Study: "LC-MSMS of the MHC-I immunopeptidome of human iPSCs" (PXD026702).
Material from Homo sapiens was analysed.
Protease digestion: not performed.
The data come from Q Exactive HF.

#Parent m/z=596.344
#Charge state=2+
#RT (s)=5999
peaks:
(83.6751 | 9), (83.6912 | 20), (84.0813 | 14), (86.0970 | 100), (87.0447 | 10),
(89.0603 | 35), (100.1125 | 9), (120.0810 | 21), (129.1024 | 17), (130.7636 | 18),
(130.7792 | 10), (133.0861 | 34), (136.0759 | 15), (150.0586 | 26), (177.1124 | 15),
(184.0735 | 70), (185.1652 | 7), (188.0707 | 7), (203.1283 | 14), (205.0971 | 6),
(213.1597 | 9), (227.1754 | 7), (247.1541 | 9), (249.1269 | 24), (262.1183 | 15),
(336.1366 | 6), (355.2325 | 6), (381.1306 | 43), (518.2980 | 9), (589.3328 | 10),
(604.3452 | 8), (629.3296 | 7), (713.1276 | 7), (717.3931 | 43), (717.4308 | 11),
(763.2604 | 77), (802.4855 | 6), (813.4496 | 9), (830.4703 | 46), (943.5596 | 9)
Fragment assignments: imm K-NH3 84.0813 | imm L/I 86.0970 | imm Y 136.0759 | y1+ 150.0586 | y2+ 249.1269 | internal-QII 355.2325 | b4+ 518.2980 | b5+ 589.3328 | b6+ 717.3931 | a7+ 802.4855 | b7-NH3+ 813.4496 | b7+ 830.4703 | b8+ 943.5596
Top candidate: [Acetyl]-AKYLAQIIVM 0.98
PTMs: acetylation on the N-terminus
Formula: C56H94N12O14S
Share of listed intensity explained: 39%
Backbone bonds with an ion: 6 of 9
Protein's organism: Homo sapiens
Measured neutral mass: 1190.673 Da
Order not shown by the fragments: A1-L4